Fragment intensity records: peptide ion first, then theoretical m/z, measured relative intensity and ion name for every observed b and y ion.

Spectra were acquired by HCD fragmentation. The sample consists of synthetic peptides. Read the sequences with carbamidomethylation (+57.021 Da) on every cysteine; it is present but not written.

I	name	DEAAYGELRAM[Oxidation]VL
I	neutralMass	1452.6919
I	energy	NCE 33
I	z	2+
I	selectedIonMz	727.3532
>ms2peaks
peak 132.102 6 y1
peak 231.170 7 y2
peak 245.077 92 b2
peak 316.114 100 b3
peak 378.206 1 y3
peak 387.151 33 b4
peak 534.281 2 y9++
peak 550.214 2 b5
peak 605.344 8 y5
peak 718.428 13 y6
peak 847.471 6 y7
peak 904.492 40 y8
peak 1005.464 3 b9
peak 1067.555 25 y9
peak 1076.501 1 b10
peak 1138.593 8 y10
peak 1209.630 4 y11
peak 1223.536 2 b11
//

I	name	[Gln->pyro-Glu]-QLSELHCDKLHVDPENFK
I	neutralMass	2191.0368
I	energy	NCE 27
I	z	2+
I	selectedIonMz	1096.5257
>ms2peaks
peak 294.181 5 y2
peak 408.224 7 y3
peak 634.320 100 y5
peak 691.341 9 b6
peak 749.346 14 y6
peak 819.888 13 y13++
peak 828.396 4 b14++
peak 848.415 9 y7
peak 851.372 5 b7
peak 876.430 9 y14++
peak 949.939 13 b16++
peak 966.399 10 b8
peak 985.474 9 y8
peak 1023.473 19 b17++
peak 1094.494 8 b9
peak 1098.558 6 y9
peak 1207.578 10 b10
peak 1226.653 6 y10
peak 1344.636 10 b11
peak 1443.705 12 b12
peak 1501.710 8 y12
peak 1558.732 50 b13
//

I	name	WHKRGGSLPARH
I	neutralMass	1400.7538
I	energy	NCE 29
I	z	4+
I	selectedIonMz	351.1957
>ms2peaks
peak 156.077 27 y1
peak 240.638 66 y4++
peak 270.477 2 b7+++
peak 304.674 8 b4++
peak 308.172 3 b8+++
peak 312.178 20 y2
peak 324.146 16 b2
peak 360.212 46 y10+++
peak 361.696 1 b6++
peak 383.215 58 y3
peak 405.212 17 b7++
peak 405.899 58 y11+++
peak 416.235 3 b11+++
peak 461.754 12 b8++
peak 475.768 3 y9++
peak 480.268 100 y4
peak 539.815 19 y10++
peak 545.799 3 b10++
peak 593.352 1 y5
peak 737.405 2 y7
//

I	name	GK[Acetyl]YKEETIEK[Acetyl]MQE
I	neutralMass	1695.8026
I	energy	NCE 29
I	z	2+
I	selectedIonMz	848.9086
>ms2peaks
peak 228.134 46 b2
peak 276.119 100 y2
peak 407.159 45 y3
peak 577.265 16 y4
peak 645.832 19 b10++
peak 648.335 11 b5
peak 777.378 17 b6
peak 878.425 12 b7
peak 991.509 68 b8
peak 1120.552 46 b9
peak 1290.658 42 b10
//

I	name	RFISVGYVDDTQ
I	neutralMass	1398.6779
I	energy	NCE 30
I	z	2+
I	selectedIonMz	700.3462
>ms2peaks
peak 147.076 100 y1
peak 248.124 26 y2
peak 304.177 2 b2
peak 363.151 3 y3
peak 412.227 3 b7++
peak 417.261 11 b3
peak 461.761 2 b8++
peak 504.293 6 b4
peak 577.246 5 y5
peak 603.361 19 b5
peak 627.312 5 b11++
peak 660.383 17 b6
peak 740.310 1 y6
peak 823.446 37 b7
peak 922.515 29 b8
peak 1037.542 19 b9
peak 1152.568 31 b10
peak 1253.616 18 b11
//

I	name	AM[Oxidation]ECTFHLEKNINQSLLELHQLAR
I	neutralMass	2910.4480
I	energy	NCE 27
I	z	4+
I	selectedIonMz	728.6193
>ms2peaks
peak 175.119 12 y1
peak 219.080 30 b2
peak 246.156 5 y2
peak 312.682 16 y5++
peak 348.122 9 b3
peak 359.240 8 y3
peak 369.224 14 y6++
peak 433.746 2 y7++
peak 487.299 25 y4
peak 490.288 9 y8++
peak 503.710 2 b8++
peak 508.153 3 b4
peak 546.830 5 y9++
peak 568.231 2 b9++
peak 590.346 9 y10++
peak 593.008 5 y15+++
peak 607.275 2 b15+++
peak 624.358 38 y5
peak 632.278 3 b10++
peak 636.022 5 y16+++
peak 654.375 6 y11++
peak 673.716 6 y17+++
peak 682.664 2 b17+++
peak 689.300 8 b11++
peak 711.397 20 y12++
peak 719.403 19 y18+++
peak 725.678 3 b18+++
peak 737.442 17 y6
peak 745.842 5 b12++
peak 756.269 2 b6
peak 767.939 8 y13++
peak 768.425 14 y19+++
peak 802.108 9 y20+++
peak 809.059 3 b20+++
peak 824.960 12 y14++
peak 851.746 3 b21+++
peak 855.452 30 y21+++
peak 866.484 20 y7
peak 866.893 3 b14++
peak 889.008 5 y15++
peak 893.328 2 b7
peak 898.466 100 y22+++
peak 913.119 2 b23+++
peak 947.478 5 y23+++
peak 953.529 6 y16++
peak 966.951 3 b16++
peak 979.568 17 y8
peak 1006.412 3 b8
peak 1010.071 6 y17++
peak 1023.493 3 b17++
peak 1078.600 3 y18++
peak 1088.014 8 b18++
peak 1092.652 3 y9
peak 1135.455 5 b9
peak 1144.556 3 b19++
peak 1152.135 2 y19++
peak 1179.684 6 y10
//

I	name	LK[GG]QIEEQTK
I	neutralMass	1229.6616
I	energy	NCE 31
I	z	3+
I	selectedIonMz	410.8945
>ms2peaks
peak 147.113 22 y1
peak 178.618 2 b2++
peak 242.648 5 b3++
peak 248.160 66 y2
peak 253.134 10 y4++
peak 356.229 30 b2
peak 374.198 2 y6++
peak 376.219 19 y3
peak 484.288 100 b3
peak 505.262 70 y4
peak 559.296 3 y8++
peak 597.372 14 b4
peak 634.304 91 y5
peak 726.414 1 b5
peak 747.388 24 y6
peak 875.447 9 y7
//